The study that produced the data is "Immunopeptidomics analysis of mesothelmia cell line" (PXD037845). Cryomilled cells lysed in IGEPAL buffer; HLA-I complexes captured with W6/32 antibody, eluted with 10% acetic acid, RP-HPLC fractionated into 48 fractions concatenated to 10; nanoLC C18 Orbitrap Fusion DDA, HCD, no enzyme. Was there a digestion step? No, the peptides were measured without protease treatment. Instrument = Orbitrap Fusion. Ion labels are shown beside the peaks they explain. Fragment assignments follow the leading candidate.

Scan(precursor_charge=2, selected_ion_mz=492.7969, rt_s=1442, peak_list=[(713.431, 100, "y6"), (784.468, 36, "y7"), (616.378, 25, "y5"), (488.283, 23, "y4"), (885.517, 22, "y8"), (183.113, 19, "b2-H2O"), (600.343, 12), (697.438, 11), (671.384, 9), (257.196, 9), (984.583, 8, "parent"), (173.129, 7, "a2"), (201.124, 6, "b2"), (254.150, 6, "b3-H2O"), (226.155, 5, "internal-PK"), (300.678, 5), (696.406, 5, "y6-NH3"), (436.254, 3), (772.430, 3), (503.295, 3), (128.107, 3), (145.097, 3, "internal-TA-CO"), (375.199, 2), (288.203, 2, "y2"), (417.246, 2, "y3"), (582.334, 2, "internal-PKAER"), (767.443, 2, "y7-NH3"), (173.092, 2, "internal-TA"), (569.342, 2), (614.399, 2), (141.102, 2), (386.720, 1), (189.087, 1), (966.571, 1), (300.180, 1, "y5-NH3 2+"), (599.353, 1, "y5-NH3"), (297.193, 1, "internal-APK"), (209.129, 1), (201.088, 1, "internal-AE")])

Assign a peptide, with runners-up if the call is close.
VTAPKAERL
Certainty: 0.99

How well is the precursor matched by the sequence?
The mass error is +2.9 ppm, as the calculated m/z is 492.7955.

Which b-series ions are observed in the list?
b2.